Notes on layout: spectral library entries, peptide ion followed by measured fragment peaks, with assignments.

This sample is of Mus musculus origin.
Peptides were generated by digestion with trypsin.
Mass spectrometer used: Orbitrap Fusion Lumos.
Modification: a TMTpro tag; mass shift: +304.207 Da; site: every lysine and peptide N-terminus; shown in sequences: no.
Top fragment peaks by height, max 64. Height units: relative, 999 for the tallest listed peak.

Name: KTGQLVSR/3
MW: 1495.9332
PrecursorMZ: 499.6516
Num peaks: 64
112.087 36 imm. R-NH3
116.070 30
158.092 60 y1-NH3+
173.149 26
175.118 401 y1+
230.170 233
232.176 31
233.179 65
245.124 104 y2-NH3+
262.150 70 y2+
272.171 43
287.134 23 TGQ internal
305.214 71 whole tag
344.191 28 y3-NH3+
355.263 22
361.219 47 y3+
388.286 22
400.219 22 TGQL internal
419.785 49 b2++
451.319 42
474.302 41 y4+
480.292 25
511.823 22
568.368 29
582.398 36
737.515 103 b1+
760.429 218 y7+
868.521 30
895.582 51 b3+
912.610 63
981.613 26
995.647 57 a4+
997.630 117
1023.642 453 b4+
1051.673 23
1080.674 48
1103.630 28
1108.730 129 a5+
1110.649 57
1136.725 466 b5+
1157.643 38
1162.679 23
1165.665 71
1174.663 345
1182.684 487
1184.690 557
1186.701 959
1192.728 48
1202.659 33
1203.660 82
1207.664 60
1207.796 36 a6+
1210.678 142
1212.685 129
1235.794 188 b6+
1264.762 74
1267.773 237
1304.806 22 b7-H2O+
1317.761 132
1322.807 215
1335.800 999
1364.795 70
1452.913 75
1478.926 163
Assignment confidence: 99%

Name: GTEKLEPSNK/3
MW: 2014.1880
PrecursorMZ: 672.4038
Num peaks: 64
179.169 50
230.170 177
232.176 120
272.171 25
305.214 197 whole tag
323.225 37
337.204 353
362.236 54 b1+
388.288 127
451.320 143 y1+
452.286 38
460.344 94
463.284 36 b2+
475.355 61
498.823 41
512.818 106 b4++
548.373 36
555.362 39
565.363 81 y2+
588.310 33
592.325 91 b3+
609.350 30
633.381 39
651.030 28
652.393 92 y3+
654.405 41
712.443 44 y7++
731.434 30 y4-H2O+
748.441 25
749.447 833 y4+
860.478 52 y5-H2O+
863.489 25
864.492 57
878.488 131 y5+
918.523 38
927.532 462
927.633 30
949.583 25
977.574 93
991.573 72 y6+
1024.629 64 b4+
1105.617 126
1106.616 288
1136.616 25
1137.714 185 b5+
1238.759 120 a6+
1266.754 613 b6+
1363.809 31 b7+
1404.743 31
1550.845 37
1564.882 29 b9+
1582.898 46
1621.882 31
1628.907 44
1674.904 27
1675.906 57
1692.920 195
1694.920 357
1710.984 41
1783.023 41
1837.044 112
1855.058 999
1859.250 49
1997.186 46
Assignment confidence: 99%

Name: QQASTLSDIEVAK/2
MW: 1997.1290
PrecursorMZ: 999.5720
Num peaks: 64
138.055 57
173.149 58
175.118 80
230.170 562
232.177 116
305.214 560 whole tag
322.240 78
388.288 212
405.278 223 a1+
418.297 55
433.273 874 b1+
451.319 999 y1+
509.303 76
522.357 984 y2+
533.332 124 a2+
561.331 580 b2+
564.402 58
604.374 131 a3+
621.425 460 y3+
632.369 517 b3+
648.352 130
691.405 55 a4+
719.400 361 b4+
734.436 182
750.468 330 y4+
776.415 63
792.453 84 a5+
802.437 206 b5-H2O+
820.448 442 b5+
863.551 383 y5+
905.539 58 a6+
915.521 150 b6-H2O+
933.530 349 b6+
946.515 139
961.474 56
966.491 79
978.577 123 y6+
1020.563 175 b7+
1035.541 73
1065.609 310 y7+
1117.581 92 b8-H2O+
1135.589 868 b8+
1178.698 155 y8+
1248.675 323 b9+
1279.745 111 y9+
1316.655 74
1348.766 62 y10-H2O+
1359.715 58 b10-H2O+
1366.772 180 y10+
1377.715 477 b10+
1391.695 62
1437.809 137 y11+
1476.786 284 b11+
1547.827 220 b12+
1565.874 97 y12+
1566.850 63
1694.924 56
1706.834 79
1819.976 63
1822.999 53
1836.998 131
1841.020 131
1867.991 248
1980.125 52
Assignment confidence: 99%